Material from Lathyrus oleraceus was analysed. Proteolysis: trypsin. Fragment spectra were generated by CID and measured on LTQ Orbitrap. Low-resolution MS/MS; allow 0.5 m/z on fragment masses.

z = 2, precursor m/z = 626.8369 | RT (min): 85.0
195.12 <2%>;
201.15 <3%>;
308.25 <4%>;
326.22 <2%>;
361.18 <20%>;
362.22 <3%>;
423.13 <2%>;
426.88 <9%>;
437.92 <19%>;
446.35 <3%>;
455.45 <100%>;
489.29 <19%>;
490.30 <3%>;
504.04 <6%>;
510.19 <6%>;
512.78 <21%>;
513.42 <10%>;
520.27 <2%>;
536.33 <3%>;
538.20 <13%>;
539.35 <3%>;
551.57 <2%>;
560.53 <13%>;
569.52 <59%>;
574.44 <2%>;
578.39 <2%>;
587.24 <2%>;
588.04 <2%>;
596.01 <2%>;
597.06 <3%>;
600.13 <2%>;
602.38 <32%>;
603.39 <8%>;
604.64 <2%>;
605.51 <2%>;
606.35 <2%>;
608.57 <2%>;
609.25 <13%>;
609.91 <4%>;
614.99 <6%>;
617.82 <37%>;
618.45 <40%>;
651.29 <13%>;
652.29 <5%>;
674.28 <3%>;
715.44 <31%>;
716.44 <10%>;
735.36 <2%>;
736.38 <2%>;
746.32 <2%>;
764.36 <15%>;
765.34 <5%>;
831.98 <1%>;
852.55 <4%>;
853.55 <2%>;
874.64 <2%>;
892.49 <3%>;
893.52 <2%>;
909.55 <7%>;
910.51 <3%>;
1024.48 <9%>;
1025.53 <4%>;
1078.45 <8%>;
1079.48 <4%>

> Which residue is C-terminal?
Residue: arginine (R).

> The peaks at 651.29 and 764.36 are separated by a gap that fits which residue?
The gap amounts to 113.07; the matching residue is leucine or isoleucine (L/I) at residue mass 113.08.

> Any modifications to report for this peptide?
No, nothing to report.

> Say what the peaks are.
y3: 361.18
y4: 489.29
y5: 602.38
y6: 715.44
y7: 852.55
y7++: 426.88
y8: 909.55
y8++: 455.45
y9: 1024.48
y9++: 512.78
y10++: 569.52
b5: 538.20
b6: 651.29
b7: 764.36
b10: 1078.45
y10-H2O++: 560.53
b7-H2O: 746.32
b8-H2O++: 437.92
a2: 201.15
a5: 510.19
precursor-H2O++: 617.82
y3 iso1: 362.22
y4 iso1: 490.30
b5 iso1: 539.35
y5 iso1: 603.39
b6 iso1: 652.29
y6 iso1: 716.44
b7 iso1: 765.34
y7 iso1: 853.55
y8 iso1: 910.51
y9 iso1: 1025.53
b10 iso1: 1079.48

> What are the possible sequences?
1. DIDGHLLKGER | 99%

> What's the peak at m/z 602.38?
The peak at m/z 602.38 is y5: the last 5 residues (LKGER), charge 1+.

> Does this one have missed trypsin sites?
1 missed, following K8.

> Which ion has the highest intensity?
Assignment for m/z 455.45: y8++, i.e. the last 8 residues (GHLLKGER), charge 2+.